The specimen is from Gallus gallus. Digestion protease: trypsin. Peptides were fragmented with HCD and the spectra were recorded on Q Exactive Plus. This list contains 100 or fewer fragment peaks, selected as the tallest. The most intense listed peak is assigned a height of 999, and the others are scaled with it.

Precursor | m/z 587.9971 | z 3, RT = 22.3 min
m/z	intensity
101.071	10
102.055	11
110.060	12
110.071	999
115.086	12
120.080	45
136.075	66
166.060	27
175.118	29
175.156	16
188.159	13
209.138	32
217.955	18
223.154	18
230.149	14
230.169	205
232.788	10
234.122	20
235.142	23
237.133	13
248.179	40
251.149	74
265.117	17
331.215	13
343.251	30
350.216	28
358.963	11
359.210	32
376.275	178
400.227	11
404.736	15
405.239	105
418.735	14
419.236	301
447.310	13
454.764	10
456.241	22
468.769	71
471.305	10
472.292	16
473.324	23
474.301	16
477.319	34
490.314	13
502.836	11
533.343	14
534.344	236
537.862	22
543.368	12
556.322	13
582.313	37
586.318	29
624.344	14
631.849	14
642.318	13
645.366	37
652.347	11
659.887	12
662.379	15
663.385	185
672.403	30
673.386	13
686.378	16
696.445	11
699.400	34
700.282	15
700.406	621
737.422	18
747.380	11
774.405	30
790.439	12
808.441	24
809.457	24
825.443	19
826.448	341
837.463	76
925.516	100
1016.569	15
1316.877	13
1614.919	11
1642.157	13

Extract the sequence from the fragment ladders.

Precursor at m/z 587.9971 and 3+, hence neutral mass 1760.969 Da.

y ions in order from the C-terminus, measured from water plus a proton (19.018):
y1 376.275: +357.257 = K(+229.16)
y2 477.319: +101.044 = T
y3 534.344: +57.025 = G
y4 663.385: +129.041 = E
y5 826.448: +163.063 = Y
y6 925.516: +99.068 = V
MH+ minus the last y ion: 836.46 = a gap (residues unknown)

b ions read from the N-terminal end; the starting point is a proton (1.007):
b1 359.210: +358.203 = E with the terminal +229.16
b2 472.292: +113.082 = L/I
b4 700.406: +228.114 = a gap that could be D + L/I, or E + V
b5 837.463: +137.057 = H

These steps get as far as [TMT6plex]-EL<gap 228.114>HVYEGTK[TMT6plex], leaving the gaps open. Each L may be isoleucine.

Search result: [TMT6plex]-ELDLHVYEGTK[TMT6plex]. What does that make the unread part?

DL accounts for the 228.114 gap (calc. 228.111).
Whole peptide: calculated 1760.971 Da, measured 1760.969.

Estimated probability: 99%
Identified fragments: 110.071 imm(H), 700.406 b4, 826.448 y5, 419.236 b5++, 534.344 y3, 230.169 intact tag, 663.385 y4, 376.275 y1, 925.516 y6, 837.463 b5, 251.149 LH internal, 468.769 b6++, 136.075 imm(Y), 477.319 y2, 209.138 HV-CO internal, 359.210 b1, 350.216 LHV internal, 808.441 y5-H2O, 223.154 LH-CO internal, 472.292 b2, 237.133 HV internal, 331.215 a1, 102.055 imm(E)